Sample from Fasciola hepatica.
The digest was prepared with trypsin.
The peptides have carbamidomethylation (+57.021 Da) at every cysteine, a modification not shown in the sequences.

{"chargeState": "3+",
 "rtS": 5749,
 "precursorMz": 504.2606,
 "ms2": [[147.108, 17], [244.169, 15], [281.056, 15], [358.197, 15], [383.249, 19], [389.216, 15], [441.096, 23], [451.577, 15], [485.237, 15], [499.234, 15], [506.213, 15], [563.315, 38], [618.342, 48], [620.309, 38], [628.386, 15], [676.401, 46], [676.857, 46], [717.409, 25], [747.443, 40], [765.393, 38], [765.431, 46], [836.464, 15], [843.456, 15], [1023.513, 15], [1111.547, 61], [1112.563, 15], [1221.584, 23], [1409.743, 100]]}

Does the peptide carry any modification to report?
Nope.

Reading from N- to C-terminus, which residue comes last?
Lysine, written K.

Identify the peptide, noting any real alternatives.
{"TGLQAADHYFIFK": "99%"}

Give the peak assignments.
* 1409.743 = y12+
* 1111.547 = y9+
* 676.857 = y11++
* 620.309 = y10++
* 717.409 = y5+
* 1221.584 = y10-H2O+
* 244.169 = a3+
* 485.237 = y7++
* 1023.513 = y8-NH3+